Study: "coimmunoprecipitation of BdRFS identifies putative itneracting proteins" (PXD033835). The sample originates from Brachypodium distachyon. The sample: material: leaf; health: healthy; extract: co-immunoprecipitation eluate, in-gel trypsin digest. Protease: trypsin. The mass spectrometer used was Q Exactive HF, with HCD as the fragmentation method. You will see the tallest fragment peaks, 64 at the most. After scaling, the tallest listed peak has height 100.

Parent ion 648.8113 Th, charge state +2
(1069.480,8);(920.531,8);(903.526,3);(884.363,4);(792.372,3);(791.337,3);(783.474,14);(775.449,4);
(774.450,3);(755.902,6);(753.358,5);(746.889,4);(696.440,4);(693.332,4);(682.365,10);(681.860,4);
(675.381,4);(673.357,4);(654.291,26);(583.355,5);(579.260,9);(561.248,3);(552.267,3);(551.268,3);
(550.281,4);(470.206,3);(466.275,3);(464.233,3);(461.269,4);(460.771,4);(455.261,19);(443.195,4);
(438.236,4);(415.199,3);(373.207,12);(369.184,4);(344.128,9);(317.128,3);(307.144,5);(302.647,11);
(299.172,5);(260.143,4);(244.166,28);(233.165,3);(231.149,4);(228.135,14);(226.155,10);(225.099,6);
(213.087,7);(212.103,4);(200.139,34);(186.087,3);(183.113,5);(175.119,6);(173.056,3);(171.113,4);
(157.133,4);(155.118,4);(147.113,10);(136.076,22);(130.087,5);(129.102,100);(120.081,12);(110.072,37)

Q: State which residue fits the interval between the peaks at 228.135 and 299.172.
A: The observed gap, 71.037, agrees with the residue mass of alanine (A), 71.037.

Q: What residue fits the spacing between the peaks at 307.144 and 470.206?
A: The spacing of 163.062 matches tyrosine (Y), whose residue mass is 163.063.

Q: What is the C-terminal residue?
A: K, that is, lysine.

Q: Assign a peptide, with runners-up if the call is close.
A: NIANMVPSYC(cam)K - 99%

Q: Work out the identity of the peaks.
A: y1-H2O+ at 129.102, y1-NH3+ at 130.087, Y immonium at 136.076, y1+ at 147.113, a2+ at 200.139, b2+ at 228.135, b3+ at 299.172, y2+ at 307.144, internal ANM at 317.128, internal MVPS at 415.199, y3+ at 470.206, y5+ at 654.291, y6+ at 753.358, y9+ at 1069.480
Further peaks fit a co-eluting peptide: DGMKFPDMVHSLKPNPK/3 at m/z 647.67, with b2+ at 173.056, y2+ at 244.166, y4+ at 455.261, b5+ at 579.260, y5+ at 583.355, y6+ at 696.440, y7+ at 783.474, b7+ at 791.337, y8+ at 920.531